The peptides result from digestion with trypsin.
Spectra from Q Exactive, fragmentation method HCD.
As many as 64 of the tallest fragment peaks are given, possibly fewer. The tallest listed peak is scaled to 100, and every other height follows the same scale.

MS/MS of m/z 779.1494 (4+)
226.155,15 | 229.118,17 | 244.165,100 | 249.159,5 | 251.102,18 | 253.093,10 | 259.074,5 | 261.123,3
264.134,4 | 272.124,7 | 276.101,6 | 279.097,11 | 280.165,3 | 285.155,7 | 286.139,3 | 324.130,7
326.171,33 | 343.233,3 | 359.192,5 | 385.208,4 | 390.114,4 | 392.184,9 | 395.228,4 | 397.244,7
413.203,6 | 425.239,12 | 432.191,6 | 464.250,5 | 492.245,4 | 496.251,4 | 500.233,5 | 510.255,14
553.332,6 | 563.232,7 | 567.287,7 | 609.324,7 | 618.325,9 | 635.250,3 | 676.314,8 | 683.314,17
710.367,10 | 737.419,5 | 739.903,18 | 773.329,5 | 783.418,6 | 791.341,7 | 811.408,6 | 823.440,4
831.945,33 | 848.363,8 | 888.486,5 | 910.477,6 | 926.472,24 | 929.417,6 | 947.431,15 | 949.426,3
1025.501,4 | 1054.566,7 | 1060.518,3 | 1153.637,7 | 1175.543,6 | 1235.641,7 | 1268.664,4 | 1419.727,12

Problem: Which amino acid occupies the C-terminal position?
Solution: The residue is lysine (K).

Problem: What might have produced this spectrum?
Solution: GVQM[Oxidation]MLDGVIDYLPSPLDVKPYVAHDPK
Match confidence: 0.90
Alternatives: GVQMM[Oxidation]LDGVIDYLPSPLDVKPYVAHDPK, 0.05

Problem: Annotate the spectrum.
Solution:
m/z 244.165: y2 +PK
m/z 359.192: y3 +D
m/z 496.251: y4 +H
m/z 567.287: y5 +A
m/z 926.472: y8 +PYV
m/z 1054.566: y9 +K
m/z 1153.637: y10 +V
m/z 1268.664: y11 +D
m/z 739.903: y13++ +PL
m/z 783.418: y14++ +S
m/z 831.945: y15++ +P
m/z 888.486: y16++ +L
m/z 285.155: b3 +GVQ
m/z 432.191: b4 +M[Oxidation]
m/z 563.232: b5 +M
m/z 676.314: b6 +L
m/z 791.341: b7 +D
m/z 848.363: b8 +G
m/z 947.431: b9 +V
m/z 1060.518: b10 +I
m/z 1175.543: b11 +D
m/z 226.155: y2-H2O
m/z 811.408: y7-H2O
m/z 773.329: b7-H2O
m/z 929.417: b9-H2O
m/z 229.118: int LD
m/z 251.102: int DY-CO
m/z 253.093: int HD
m/z 261.123: int PY
m/z 272.124: int DGV
m/z 276.101: int QM[Oxidation]
m/z 279.097: int DY
m/z 286.139: int LDG
m/z 324.130: int AHD
m/z 326.171: int PLD
m/z 385.208: int LDGV
m/z 392.184: int IDY
m/z 395.228: int LPSP
m/z 413.203: int SPLD
m/z 425.239: int PLDV
m/z 510.255: int PSPLD
m/z 553.332: int PLDVK
m/z 609.324: int PSPLDV
m/z 683.314: int PYVAHD

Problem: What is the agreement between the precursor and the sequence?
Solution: Calculated m/z 779.1476 implies an error of +2.3 ppm.

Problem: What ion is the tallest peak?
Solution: The annotation at m/z 244.165 is y2, which stands for the last 2 residues (PK), charge 1+.

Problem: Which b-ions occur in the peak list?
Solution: b3, b4, b5, b6, b7, b8, b9, b10 and b11.